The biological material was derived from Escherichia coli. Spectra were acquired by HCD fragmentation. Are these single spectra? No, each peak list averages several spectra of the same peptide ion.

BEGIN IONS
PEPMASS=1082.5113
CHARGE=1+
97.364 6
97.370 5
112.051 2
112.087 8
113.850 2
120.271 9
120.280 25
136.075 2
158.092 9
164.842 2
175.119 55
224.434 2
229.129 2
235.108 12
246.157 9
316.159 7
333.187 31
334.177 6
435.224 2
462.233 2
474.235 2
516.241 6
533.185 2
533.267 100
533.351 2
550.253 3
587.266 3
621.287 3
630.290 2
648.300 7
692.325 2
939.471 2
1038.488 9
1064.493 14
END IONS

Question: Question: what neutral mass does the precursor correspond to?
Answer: From (m/z − 1.00728) × 1 we get 1081.504 Da.

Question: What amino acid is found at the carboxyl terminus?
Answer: R, arginine.

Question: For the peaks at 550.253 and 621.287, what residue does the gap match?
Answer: A gap of 71.034 fits alanine (A), residue mass 71.037.

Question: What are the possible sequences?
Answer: YAVTDAESAR
Reliability: 0.99
Could also be: none found

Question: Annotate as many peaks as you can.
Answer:
| m/z | ion |
|---|---|
| 112.087 | imm R-NH3 |
| 136.075 | imm Y |
| 175.119 | y1+ |
| 235.108 | b2+ |
| 246.157 | y2+ |
| 333.187 | y3+ |
| 334.177 | b3+ |
| 435.224 | b4+ |
| 462.233 | y4+ |
| 516.241 | y5-NH3+ |
| 533.267 | y5+ |
| 550.253 | b5+ |
| 621.287 | b6+ |
| 630.290 | y6-H2O+ |
| 648.300 | y6+ |
| 1064.493 | precursor-H2O+ |

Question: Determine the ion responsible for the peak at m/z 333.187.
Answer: m/z 333.187, ion y3+, the last 3 residues (SAR), charge 1+.